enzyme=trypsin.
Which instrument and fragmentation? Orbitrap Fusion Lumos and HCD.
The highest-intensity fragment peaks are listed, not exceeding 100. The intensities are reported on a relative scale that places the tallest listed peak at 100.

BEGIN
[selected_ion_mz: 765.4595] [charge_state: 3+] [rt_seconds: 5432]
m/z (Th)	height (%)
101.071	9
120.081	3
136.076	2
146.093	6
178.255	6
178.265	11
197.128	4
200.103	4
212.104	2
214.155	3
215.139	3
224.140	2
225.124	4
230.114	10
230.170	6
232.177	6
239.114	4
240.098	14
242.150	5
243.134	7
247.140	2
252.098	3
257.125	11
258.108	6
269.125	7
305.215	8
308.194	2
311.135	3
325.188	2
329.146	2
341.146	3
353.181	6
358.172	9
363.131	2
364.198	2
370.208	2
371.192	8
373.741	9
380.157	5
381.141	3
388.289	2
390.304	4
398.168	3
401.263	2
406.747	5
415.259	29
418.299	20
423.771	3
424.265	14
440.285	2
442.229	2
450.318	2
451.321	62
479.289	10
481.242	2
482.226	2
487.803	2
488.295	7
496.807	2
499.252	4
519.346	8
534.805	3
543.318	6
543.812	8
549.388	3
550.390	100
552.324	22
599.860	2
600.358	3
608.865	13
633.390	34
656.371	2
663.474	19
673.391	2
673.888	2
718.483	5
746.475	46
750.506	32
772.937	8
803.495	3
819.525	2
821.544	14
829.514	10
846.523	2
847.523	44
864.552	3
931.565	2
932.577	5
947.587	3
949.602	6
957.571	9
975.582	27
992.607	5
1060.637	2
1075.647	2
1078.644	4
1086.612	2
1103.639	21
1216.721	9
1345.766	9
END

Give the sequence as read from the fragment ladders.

The precursor appears at m/z 765.4595 with charge 3+; its neutral mass is 2293.357 Da.

For the y series, read from the C-terminus and start from water plus a proton (19.018):
y1 451.321: +432.303 = K(+304.21)
y2 550.390: +99.069 = V
y3 663.474: +113.084 = L/I
y4 750.506: +87.032 = S
y5 821.544: +71.038 = A
y6 949.602: +128.058 = Q
y7 1078.644: +129.042 = E
From the last y ion to the whole peptide (MH+): 1215.72 = a gap that this step does not resolve

b series, read from the N-terminus, beginning at a proton (1.007):
b1 418.299: +417.292 = L/I with the terminal +304.21
b2 519.346: +101.047 = T
b3 633.390: +114.044 = N
b4 746.475: +113.085 = L/I
b5 847.523: +101.048 = T
b6 975.582: +128.059 = Q
b7 1103.639: +128.057 = Q
b8 1216.721: +113.082 = L/I
b9 1345.766: +129.045 = E

Peptide match [TMTpro]-ITNLTQQLEQASIVK[TMTpro]; calc. mass 2293.350 Da. These steps cannot tell L from I.

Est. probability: 99%
Annotation:
ion	m/z
imm(Q)	101.071
internal LT-H2O	197.128
internal QA	200.103
internal TQ-H2O	212.104
internal QL-CO	214.155
internal LT	215.139
internal LE-H2O	225.124
internal TQ	230.114
internal EQ-H2O	240.098
internal QL	242.150
internal LE	243.134
internal QQ	257.125
internal EQ	258.108
cleaved tag	305.215
internal EQA-H2O	311.135
internal EQA	329.146
internal QLE-H2O	353.181
internal TQQ	358.172
internal QQL	370.208
internal QLE	371.192
a1	390.304
b1	418.299
internal LEQA	442.229
y1	451.321
internal QQLE	499.252
b2	519.346
y2	550.390
b3	633.390
y3	663.474
a4	718.483
b4	746.475
y4	750.506
a5	819.525
y5	821.544
b5-H2O	829.514
b5	847.523
y6-NH3	932.577
a6	947.587
y6	949.602
b6-H2O	957.571
b6	975.582
y7-H2O	1060.637
a7	1075.647
y7	1078.644
b7-NH3	1086.612
b7	1103.639
b8	1216.721
b9	1345.766